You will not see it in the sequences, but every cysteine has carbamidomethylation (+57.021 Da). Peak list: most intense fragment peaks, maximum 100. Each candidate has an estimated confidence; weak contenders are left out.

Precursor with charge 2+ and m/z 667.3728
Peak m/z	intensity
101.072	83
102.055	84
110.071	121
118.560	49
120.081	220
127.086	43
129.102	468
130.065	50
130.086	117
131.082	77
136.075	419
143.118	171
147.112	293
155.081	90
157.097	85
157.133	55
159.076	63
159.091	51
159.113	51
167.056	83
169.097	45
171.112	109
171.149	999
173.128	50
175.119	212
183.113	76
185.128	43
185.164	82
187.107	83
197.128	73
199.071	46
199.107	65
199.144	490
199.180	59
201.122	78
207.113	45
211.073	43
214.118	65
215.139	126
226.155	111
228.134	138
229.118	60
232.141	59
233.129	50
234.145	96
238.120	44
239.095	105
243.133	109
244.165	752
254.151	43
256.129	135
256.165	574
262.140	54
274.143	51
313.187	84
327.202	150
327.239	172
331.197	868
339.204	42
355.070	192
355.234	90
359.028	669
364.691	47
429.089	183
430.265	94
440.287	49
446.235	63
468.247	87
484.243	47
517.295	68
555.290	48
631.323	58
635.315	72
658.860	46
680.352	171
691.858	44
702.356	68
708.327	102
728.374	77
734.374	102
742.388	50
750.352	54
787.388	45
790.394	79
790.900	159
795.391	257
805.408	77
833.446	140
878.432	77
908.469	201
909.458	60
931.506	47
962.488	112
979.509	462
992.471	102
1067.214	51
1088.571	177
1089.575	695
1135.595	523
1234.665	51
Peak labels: y1-H2O 129.102 | y1-NH3 130.086 | immonium Y 136.075 | int. VA-CO 143.118 | y1 147.112 | int. VG 157.097 | int. AL-CO 157.133 | int. SV-CO 159.113 | int. SV-H2O 169.097 | int. VA 171.112 | a2 171.149 | int. AL 185.128 | int. SV 187.107 | int. VP 197.128 | b2 199.144 | int. LD-CO 201.122 | int. GVA 228.134 | int. LD 229.118 | y2 234.145 | b3 256.165 | y3-H2O 313.187 | int. VGVA 327.202 | a4 327.239 | y3 331.197 | b4 355.234 | y4 430.265 | y5 517.295 | precursor-NH3 2+ 658.860 | y7 795.391 | y8 908.469 | y9-NH3 962.488 | y9 979.509 | y11 1135.595 | y12 1234.665
Sequences that fit:
#1 VVGVALDYSVPSK [very high, 99%]
Modifications: none | Calculated monoisotopic mass: 1332.7289 Da | Mass error: +1.6 ppm | Bonds covered: 11 of 12 | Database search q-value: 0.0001 | Source protein: UspA domain-containing protein (AXG93_3817s1360, A0A176W1T9) | Organism: Marchantia polymorpha

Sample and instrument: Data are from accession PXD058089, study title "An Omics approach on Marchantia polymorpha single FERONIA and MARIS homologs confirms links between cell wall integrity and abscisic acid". Biological source: Marchantia polymorpha. The sample: run type: fraction series; material: thallus with rhizoids; pooled conditions: Tak-1, Tak-2, Mpfer-1, Mpmri-1; extract: strong cation exchange fractionation; fraction: SCX fraction 7. The protein sample was treated with trypsin for digestion. Instrument used: Q Exactive Plus. Fragmentation used: HCD.